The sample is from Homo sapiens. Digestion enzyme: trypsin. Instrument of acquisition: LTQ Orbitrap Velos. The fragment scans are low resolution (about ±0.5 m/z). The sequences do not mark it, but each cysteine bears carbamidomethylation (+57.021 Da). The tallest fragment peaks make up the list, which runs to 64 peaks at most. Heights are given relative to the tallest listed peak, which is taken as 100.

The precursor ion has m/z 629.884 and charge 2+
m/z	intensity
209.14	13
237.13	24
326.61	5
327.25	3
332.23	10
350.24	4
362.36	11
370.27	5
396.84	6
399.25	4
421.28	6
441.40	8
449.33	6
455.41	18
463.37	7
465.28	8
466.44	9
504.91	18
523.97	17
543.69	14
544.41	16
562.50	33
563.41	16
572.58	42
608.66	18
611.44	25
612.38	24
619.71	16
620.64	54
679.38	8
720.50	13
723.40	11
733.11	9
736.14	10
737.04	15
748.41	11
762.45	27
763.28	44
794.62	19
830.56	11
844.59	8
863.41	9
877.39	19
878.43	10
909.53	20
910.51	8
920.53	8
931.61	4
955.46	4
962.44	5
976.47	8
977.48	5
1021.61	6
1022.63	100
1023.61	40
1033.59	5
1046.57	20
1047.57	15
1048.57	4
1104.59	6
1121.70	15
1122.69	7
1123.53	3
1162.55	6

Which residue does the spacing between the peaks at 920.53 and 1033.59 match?
The distance between the peaks is 113.06, which fits the residue mass of leucine or isoleucine (L/I), 113.08.

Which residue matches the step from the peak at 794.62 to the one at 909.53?
Subtraction gives 114.91, which matches the residue mass of aspartate (D) (115.03).

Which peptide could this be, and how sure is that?
1) HVLDTLIQLAK[+8.0142] (confidence 99%)

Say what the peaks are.
* 209.14 = a(2) or y(2)-NH3
* 237.13 = b(2)
* 332.23 = b(3)-H2O
* 350.24 = b(3)
* 396.84 = b(7)++
* 449.33 = y(4)-H2O
* 455.41 = y(8)++
* 465.28 = b(4)
* 620.64 = prec-H2O++
* 679.38 = b(6)
* 794.62 = y(7)
* 909.53 = y(8)
* 910.51 = y(8) isotope
* 920.53 = b(8)
* 1022.63 = y(9)
* 1023.61 = y(9) isotope
* 1033.59 = b(9)
* 1104.59 = b(10)
* 1121.70 = y(10)
* 1122.69 = y(10) isotope

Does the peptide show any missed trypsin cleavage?
No site was missed.

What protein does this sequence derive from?
E3 ubiquitin-protein ligase HUWE1 (HUWE1, Q7Z6Z7), residues 3335 to 3345.

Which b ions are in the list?
b2, b3, b4, b6, b7, b8, b9 and b10.